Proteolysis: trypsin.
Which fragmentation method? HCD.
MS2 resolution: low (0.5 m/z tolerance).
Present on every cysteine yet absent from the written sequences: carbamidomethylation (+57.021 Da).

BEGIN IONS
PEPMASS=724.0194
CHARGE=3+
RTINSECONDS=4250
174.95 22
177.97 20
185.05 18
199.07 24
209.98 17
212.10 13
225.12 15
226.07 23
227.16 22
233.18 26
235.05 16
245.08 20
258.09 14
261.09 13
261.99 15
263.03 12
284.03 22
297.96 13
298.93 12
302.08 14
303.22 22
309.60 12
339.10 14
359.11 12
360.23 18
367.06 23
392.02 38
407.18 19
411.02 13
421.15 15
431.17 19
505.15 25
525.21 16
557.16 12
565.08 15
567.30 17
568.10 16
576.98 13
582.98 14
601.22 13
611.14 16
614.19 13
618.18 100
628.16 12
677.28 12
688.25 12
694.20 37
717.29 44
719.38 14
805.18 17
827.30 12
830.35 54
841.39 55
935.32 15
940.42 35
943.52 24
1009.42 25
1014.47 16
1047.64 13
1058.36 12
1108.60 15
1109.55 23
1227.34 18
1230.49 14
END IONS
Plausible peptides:
1. HCLPGEFVSEALLVPEGCR - high
Modified residues: only the fixed ones | Mass error: +0.8 ppm | Share of listed intensity explained: 45% | Backbone bonds with an ion: 14 of 18 | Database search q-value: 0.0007 | Observed mass: 2169.036 Da | Termini: one end was not made by the enzyme
Fragment annotation: 174.95 = y1 +R | 392.02 = y3 +GC | 261.09 = y4++ +E | 618.18 = y5 +P | 717.29 = y6 +V | 359.11 = y6++ | 830.35 = y7 +L | 943.52 = y8 +L | 1014.47 = y9 +A | 1230.49 = y11 +SE | 297.96 = b2 +HC | 411.02 = b3 +L | 565.08 = b5 +PG | 694.20 = b6 +E | 841.39 = b7 +F | 421.15 = b7++ | 940.42 = b8 +V | 1227.34 = b11 +SEA | 614.19 = b11++ | 601.22 = y5-NH3 | 1009.42 = b9-H2O